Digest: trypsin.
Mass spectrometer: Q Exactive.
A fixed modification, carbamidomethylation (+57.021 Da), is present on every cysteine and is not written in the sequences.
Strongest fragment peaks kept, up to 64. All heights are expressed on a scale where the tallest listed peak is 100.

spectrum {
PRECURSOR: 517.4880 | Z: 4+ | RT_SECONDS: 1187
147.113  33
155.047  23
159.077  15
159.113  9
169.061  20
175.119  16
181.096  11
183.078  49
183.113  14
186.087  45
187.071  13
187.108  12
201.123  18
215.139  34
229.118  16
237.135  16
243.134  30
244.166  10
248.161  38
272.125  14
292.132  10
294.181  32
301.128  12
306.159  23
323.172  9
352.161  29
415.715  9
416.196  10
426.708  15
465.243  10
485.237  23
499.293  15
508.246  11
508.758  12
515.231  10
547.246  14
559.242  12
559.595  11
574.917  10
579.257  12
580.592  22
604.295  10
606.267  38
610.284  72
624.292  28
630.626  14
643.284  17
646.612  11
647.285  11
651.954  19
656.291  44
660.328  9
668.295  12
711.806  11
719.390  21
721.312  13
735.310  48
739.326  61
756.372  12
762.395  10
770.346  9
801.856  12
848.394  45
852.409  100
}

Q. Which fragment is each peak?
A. y1 (147.113), y2 (248.161), y6 (668.295), y10²⁺ (579.257), y12²⁺ (656.291), y14²⁺ (801.856), y15³⁺ (580.592), y17³⁺ (651.954), b2 (229.118), b4 (465.243), b6 (756.372), y6-CH4SO (604.295), y12-CH4SO²⁺ (624.292), y12-H2O²⁺ (647.285), y13-NH3²⁺ (711.806), a2 (201.123)

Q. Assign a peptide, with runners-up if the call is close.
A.
1) LDVHYQPGHNHTSM[Oxidation]GETK - confident

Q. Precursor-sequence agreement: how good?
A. Against the calculated m/z of 517.4892, the error is -2.3 ppm.

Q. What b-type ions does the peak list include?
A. b2, b4 and b6.

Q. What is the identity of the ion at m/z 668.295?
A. That peak, m/z 668.295, is y6: the last 6 residues (SMGETK), charge 1+.

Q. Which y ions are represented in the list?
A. y1, y2, y6, y10, y12, y14, y15 and y17.